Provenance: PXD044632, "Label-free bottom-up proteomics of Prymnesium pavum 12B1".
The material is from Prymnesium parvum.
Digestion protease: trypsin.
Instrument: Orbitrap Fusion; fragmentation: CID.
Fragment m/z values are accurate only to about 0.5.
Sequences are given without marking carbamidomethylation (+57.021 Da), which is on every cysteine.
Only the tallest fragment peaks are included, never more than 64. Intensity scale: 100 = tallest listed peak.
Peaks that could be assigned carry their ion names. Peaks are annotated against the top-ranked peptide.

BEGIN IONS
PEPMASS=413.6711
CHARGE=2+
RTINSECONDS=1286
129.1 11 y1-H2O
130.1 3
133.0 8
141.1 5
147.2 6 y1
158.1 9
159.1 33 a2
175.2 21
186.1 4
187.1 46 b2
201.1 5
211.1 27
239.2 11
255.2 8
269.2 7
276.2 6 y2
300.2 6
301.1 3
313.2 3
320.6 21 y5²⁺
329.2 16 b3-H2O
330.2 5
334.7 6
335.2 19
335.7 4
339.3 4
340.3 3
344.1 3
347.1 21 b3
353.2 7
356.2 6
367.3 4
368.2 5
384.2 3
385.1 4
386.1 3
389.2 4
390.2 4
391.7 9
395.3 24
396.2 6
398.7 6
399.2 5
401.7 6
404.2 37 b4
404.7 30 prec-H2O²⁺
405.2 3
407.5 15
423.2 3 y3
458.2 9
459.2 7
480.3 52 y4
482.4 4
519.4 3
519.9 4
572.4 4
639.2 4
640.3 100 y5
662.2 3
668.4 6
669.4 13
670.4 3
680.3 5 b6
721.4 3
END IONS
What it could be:
  DACGFEK (confidence 0.99)
Elemental formula: C34H51N9O13S
Calculated mass: 825.3327 Da
Precursor error: -6.1 ppm
Share of listed intensity explained: 53%
Bonds covered: 5 of 6
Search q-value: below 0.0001
Protein match: Uncharacterized protein (AB1Y20_020104, A0AB34JWF3)
Protein's organism: Prymnesium parvum